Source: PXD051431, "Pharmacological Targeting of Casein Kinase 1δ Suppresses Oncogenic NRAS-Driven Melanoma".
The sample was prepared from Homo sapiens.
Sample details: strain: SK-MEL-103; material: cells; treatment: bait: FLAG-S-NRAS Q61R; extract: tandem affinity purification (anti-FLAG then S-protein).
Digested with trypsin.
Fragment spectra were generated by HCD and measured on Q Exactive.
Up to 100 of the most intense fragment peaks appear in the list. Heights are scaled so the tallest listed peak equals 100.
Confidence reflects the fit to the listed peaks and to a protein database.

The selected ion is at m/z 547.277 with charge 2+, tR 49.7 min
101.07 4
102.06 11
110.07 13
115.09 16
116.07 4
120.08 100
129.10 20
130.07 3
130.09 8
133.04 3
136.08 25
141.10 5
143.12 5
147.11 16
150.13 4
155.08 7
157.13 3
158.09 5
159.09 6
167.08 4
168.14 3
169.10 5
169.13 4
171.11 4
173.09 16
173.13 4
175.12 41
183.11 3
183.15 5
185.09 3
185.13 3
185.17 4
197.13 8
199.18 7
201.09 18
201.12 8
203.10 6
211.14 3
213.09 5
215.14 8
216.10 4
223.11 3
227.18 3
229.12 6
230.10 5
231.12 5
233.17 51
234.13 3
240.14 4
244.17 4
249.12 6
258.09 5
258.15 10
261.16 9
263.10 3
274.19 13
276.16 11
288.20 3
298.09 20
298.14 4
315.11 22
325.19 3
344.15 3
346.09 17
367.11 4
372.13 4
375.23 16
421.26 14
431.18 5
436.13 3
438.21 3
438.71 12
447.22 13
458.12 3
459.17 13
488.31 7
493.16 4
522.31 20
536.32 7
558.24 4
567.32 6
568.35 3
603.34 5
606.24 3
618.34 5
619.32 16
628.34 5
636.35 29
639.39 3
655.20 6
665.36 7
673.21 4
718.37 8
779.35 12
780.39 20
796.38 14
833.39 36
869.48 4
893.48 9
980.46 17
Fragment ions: 147.11 y1; 276.16 y2; 375.23 y3; 488.31 y4; 603.34 y5; 718.37 y6; 833.39 y7; 980.46 y8; 261.16 b2; 606.24 b5; 129.10 y1-18; 130.09 y1-17; 258.15 y2-18; 233.17 a2; 344.15 DDI internal; 346.09 DDD internal; 459.17 DDDI internal; 493.16 FDDD internal; 102.06 immonium E; 120.08 immonium F
Assignment: LFDDDIVEK
Match confidence: 99%
Formula: C49H76N10O18
Calculated monoisotopic mass: 1092.5339 Da
Share of listed intensity explained: 37%
Bond coverage: 8 of 8
Peptide ends: one end was not made by the enzyme
Order not shown by the fragments: none